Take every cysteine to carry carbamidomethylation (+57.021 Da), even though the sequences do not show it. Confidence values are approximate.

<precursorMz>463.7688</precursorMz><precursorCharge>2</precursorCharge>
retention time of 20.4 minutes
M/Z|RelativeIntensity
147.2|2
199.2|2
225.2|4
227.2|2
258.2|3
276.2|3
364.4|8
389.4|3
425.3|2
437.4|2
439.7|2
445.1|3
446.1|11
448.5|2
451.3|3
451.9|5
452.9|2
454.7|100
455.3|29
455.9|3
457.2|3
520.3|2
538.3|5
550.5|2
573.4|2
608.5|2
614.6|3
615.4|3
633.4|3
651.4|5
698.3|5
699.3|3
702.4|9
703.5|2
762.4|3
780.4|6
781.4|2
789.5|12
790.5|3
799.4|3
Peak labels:
- 225.2: b2
- 276.2: y2
- 454.7: precursor-H2O++
- 520.3: b5-H2O
- 538.3: b5
- 615.4: y5
- 633.4: b6-H2O
- 651.4: b6
- 702.4: y6
- 703.5: y6 iso1
- 762.4: b7-H2O
- 780.4: b7
- 781.4: b7 iso1
- 789.5: y7
- 790.5: y7 iso1
Proposed sequence: HSSIIIEK
Est. probability: 99%
Alternative assignments: nothing close
Elemental formula: C41H71N11O13; Monoisotopic mass: 925.5233 Da; Explained intensity: 60%

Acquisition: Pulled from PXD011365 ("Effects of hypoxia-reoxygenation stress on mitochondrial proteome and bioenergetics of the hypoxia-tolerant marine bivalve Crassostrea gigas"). The sample was sourced from Magallana gigas. Recorded for this sample: material: gill mitochondria; extract: phosphoprotein-enriched mitochondrial proteins. Digested with trypsin. Ions fragmented via CID. Fragment masses are of low resolution, good to about 0.5 m/z.